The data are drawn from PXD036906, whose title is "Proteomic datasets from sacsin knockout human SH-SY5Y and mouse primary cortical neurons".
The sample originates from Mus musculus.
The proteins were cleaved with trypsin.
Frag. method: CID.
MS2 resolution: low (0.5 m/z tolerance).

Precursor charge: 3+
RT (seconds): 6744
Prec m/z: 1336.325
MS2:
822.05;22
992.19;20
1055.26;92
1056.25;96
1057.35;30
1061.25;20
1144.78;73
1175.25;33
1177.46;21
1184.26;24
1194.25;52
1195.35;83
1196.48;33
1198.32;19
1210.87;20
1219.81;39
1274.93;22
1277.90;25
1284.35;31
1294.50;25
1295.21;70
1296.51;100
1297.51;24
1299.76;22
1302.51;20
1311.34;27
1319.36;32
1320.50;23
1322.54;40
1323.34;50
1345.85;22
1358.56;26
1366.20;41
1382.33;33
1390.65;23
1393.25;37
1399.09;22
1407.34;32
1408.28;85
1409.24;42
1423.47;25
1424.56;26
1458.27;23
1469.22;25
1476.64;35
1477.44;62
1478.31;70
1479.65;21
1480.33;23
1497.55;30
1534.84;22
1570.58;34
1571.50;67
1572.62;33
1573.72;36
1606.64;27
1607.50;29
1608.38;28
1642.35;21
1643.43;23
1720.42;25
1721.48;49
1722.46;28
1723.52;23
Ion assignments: 822.05 -> y8, 1194.25 -> y11 +PFQ, 1295.21 -> y12 +T, 1423.47 -> y13 +Q, 1570.58 -> y14 +F, 1476.64 -> y28²⁺, 1055.26 -> b8, 1479.65 -> b12, 1407.34 -> b25²⁺, 1424.56 -> y13 M+1
Peptide call: [TMT6plex]-GQYYGGSLPNVNQIGSSSVDLAFQTPFQSSGLDTSR (probable, 90%)
PTMs: a TMT 6/10/11-plex tag on the N-terminus
Molecular formula: C172[13C]4H269N46[15N]O60
Backbone bonds with an ion: 7 of 35
Protein match: CREB-regulated transcription coactivator 1 (Crtc1, Q68ED7)
Taxon: Mus musculus
Measured neutral mass: 4005.953 Da
Order not fixed by the main ion series: G1-L8, P9-N12, Q13-A22, P26-Q28, S29-R36